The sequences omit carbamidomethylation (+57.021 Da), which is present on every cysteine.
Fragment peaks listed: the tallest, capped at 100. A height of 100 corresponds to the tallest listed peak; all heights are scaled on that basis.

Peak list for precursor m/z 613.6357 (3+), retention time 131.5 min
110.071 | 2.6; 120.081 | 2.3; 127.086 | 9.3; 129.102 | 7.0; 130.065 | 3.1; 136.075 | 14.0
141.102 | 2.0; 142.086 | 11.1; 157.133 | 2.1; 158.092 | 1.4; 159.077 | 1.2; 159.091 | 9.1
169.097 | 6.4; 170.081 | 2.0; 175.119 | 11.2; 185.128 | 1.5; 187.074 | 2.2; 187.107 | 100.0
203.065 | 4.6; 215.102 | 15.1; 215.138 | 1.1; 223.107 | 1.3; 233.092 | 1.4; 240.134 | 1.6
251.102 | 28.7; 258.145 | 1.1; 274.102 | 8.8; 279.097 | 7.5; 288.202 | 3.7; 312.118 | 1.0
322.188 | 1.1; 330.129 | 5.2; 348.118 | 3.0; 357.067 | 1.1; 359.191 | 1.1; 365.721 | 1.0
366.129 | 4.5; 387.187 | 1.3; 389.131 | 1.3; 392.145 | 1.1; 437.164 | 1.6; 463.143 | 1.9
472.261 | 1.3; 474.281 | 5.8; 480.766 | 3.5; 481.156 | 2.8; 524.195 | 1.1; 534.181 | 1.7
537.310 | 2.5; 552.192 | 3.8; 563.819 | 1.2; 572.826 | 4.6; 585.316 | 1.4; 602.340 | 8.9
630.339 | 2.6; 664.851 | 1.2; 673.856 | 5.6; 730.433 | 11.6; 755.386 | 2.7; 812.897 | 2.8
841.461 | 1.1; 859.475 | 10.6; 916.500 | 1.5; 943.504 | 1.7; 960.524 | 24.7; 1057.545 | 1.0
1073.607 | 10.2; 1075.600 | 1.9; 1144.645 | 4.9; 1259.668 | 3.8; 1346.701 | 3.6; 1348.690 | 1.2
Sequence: DVDYSDALTEKQWLR
ID confidence: high, 99%
Modifications: none | Theoretical neutral mass: 1837.8846 Da | Matched intensity: 84% | Bond coverage: 13 of 14 | Taxon: Homo sapiens | Precursor neutral mass: 1837.885 Da | Order not fixed by the main ion series: D1-V2
Fragment ions: {"175.12": "y1", "288.20": "y2", "474.28": "y3", "602.34": "y4", "730.43": "y5", "365.72": "y5(2+)", "859.48": "y6", "960.52": "y7", "480.77": "y7(2+)", "1073.61": "y8", "537.31": "y8(2+)", "1144.65": "y9", "572.83": "y9(2+)", "1259.67": "y10", "630.34": "y10(2+)", "1346.70": "y11", "673.86": "y11(2+)", "755.39": "y12(2+)", "812.90": "y13(2+)", "215.10": "b2", "330.13": "b3", "158.09": "y1-NH3", "585.32": "y4-NH3", "841.46": "y6-H2O", "943.50": "y7-NH3", "563.82": "y9-H2O(2+)", "664.85": "y11-H2O(2+)", "312.12": "b3-H2O", "187.11": "a2", "157.13": "int(AL-CO)", "185.13": "int(AL)", "203.07": "int(SD)", "215.14": "int(LT)", "223.11": "int(YS-CO)", "233.09": "int(YS-H2O)", "240.13": "int(EK-H2O)", "251.10": "int(YS)", "258.15": "int(EK)", "274.10": "int(SDA)", "279.10": "int(DY)", "348.12": "int(DYS-H2O)", "359.19": "int(TEK)", "366.13": "int(DYS)", "387.19": "int(SDAL)", "437.16": "int(YSDA)", "481.16": "int(DYSD)", "136.08": "imm Y", "159.09": "imm W"}

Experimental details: Sample species: Homo sapiens. Conditions of this sample: material: peripheral blood mononuclear cells; treatment: inflammatory stimulation plus dexamethasone; extract: nuclear proteins; method: Q Exactive LC-MS/MS. Protein digestion was performed with trypsin. Spectra were acquired by HCD fragmentation.